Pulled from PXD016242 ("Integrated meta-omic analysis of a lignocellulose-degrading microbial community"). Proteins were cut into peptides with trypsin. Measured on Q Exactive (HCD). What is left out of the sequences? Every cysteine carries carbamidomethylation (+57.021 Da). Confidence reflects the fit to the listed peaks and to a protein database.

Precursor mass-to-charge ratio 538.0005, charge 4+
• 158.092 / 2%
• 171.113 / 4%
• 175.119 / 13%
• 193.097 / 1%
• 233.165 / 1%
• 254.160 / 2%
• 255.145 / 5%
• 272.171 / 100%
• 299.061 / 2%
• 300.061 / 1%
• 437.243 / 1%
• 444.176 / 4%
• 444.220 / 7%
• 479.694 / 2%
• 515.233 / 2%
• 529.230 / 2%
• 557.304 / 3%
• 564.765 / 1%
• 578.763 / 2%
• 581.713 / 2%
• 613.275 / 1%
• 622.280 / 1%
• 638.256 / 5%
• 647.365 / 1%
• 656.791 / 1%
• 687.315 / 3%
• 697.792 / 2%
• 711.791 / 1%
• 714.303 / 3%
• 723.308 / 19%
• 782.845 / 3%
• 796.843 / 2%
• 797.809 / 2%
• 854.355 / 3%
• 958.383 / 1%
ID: GILGYTEDAVVSSDFIGDPR + a calcium ion in place of two protons (+37.947 Da) (site open)
Estimated confidence: 40%
Close rivals: none close
Measured neutral mass: 2147.973 Da
Assigned peaks: 158.092 y(1)-17, 171.113 b(2), 175.119 y(1), 254.160 y(2)-18, 255.145 y(2)-17, 272.171 y(2), 444.220 y(4), 557.304 y(5), 958.383 b(9)